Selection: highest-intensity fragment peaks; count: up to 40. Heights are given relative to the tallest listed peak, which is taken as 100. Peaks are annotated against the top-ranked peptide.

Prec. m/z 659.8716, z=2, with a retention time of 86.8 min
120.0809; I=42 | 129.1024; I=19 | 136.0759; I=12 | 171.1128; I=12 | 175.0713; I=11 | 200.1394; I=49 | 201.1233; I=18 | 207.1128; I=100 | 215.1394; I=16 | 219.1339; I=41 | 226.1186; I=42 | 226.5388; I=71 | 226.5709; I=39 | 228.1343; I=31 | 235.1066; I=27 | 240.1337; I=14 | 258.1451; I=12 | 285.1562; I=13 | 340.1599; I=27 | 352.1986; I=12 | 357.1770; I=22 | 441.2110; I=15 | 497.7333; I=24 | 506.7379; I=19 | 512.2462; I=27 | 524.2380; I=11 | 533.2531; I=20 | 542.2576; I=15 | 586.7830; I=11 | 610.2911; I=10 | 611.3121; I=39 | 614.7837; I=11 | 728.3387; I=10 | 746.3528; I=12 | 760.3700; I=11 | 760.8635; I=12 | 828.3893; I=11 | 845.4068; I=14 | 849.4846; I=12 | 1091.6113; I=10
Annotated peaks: 215.1394 y2, 352.1986 y3, 849.4846 y8, 1091.6113 y10, 228.1343 b2, 357.1770 b3, 200.1394 a2
Candidate: NIEIILDGVHPV (75%); none of these (25%)

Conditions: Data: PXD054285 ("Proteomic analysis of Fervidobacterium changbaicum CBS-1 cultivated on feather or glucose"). The material is from Fervidobacterium changbaicum. Sample conditions: strain: CBS-1; genome: CP026721. Enzyme used for proteolysis: trypsin. Spectra from Orbitrap Exploris 480.